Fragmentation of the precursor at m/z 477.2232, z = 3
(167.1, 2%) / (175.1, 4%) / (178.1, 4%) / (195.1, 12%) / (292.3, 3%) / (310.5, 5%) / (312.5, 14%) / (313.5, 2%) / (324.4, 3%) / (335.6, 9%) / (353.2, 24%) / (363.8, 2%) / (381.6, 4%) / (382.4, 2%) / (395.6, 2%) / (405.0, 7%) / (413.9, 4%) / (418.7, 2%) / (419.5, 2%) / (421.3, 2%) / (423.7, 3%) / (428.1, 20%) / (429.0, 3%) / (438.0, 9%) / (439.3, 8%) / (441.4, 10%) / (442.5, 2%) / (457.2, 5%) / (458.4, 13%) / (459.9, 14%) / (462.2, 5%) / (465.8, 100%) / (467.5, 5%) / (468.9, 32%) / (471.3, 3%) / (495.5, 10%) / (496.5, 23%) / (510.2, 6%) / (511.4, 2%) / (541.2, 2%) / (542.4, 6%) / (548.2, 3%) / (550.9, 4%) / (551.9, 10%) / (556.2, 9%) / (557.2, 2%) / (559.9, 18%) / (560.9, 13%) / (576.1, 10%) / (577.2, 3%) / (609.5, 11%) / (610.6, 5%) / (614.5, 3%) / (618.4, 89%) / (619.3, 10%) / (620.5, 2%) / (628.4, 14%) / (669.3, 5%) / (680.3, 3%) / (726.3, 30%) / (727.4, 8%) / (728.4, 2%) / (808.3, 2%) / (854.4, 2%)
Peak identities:
ion	m/z
y1	175.1
b2	195.1
y6++	363.8
y7++	428.1
b8++	438.0
y3	441.4
y3 iso1	442.5
y11+++	458.4
b9++	495.5
y8++	496.5
y9-H2O++	551.9
y4	556.2
y4 iso1	557.2
b10++	559.9
b5	576.1
b5 iso1	577.2
y10++	618.4
b11++	628.4
y5	669.3
y6	726.3
y6 iso1	727.4
y7	854.4
Ranked matches:
#1 GHDEHKGLDEHR, 0.99
Mods: none
Calculated monoisotopic mass: 1428.6494 Da
Error: -1.2 ppm
Stretches of unproven order: D3-E4

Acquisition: The biological source of the sample is Bemisia tabaci. Recorded for this sample: material: whole adult insects; medium: cotton seedlings. Proteolysis was carried out with trypsin. The experiment used LTQ Orbitrap Velos as its mass spectrometer. Fragments were measured at unit resolution, so match them within 0.5 m/z.